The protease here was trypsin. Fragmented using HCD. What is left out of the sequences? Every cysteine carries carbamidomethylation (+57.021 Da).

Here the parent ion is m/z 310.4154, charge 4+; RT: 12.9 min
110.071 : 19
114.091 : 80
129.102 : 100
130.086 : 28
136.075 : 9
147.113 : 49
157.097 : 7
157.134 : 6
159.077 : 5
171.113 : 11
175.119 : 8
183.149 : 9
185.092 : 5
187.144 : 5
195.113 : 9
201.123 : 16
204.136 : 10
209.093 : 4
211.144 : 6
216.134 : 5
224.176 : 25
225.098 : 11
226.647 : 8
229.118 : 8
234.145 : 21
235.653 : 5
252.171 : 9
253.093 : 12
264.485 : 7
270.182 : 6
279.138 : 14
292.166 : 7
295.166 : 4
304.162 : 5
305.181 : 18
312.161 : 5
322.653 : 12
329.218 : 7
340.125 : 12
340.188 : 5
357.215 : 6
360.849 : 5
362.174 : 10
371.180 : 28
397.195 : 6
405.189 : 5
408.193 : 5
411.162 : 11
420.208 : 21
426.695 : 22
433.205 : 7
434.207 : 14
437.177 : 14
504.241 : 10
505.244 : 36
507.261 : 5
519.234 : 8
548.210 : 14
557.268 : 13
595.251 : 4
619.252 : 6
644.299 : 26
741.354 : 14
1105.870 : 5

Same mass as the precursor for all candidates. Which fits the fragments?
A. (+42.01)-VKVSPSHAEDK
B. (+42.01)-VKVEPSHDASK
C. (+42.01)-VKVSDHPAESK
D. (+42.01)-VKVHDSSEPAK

B. Count of matched b and y ions: 2 for A, 12 for B, 3 for C and 2 for D.

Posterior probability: 99%
Fragment matches: y1-H2O at 129.10, a1 at 114.09, y1 at 147.11, y1-NH3 at 130.09, y7++ at 371.18, y6 at 644.30, y8-H2O++ at 426.70, y4 at 420.21, y2 at 234.15, imm H at 110.07, y3 at 305.18, internal VE-CO at 201.12, y7 at 741.35, y5++ at 279.14, internal PSHD at 437.18, y5 at 557.27, internal HD at 253.09, internal SHD at 340.13, y6++ at 322.65, internal SHDA at 411.16, internal SH at 225.10, y7-H2O++ at 362.17, b2-H2O at 252.17, internal VE at 229.12, internal PS-CO at 157.10, internal KVE at 357.22, b2 at 270.18, internal PS at 185.09, b8+++ at 312.16, y2-H2O at 216.13, internal AS at 159.08, internal PSHDAS at 595.25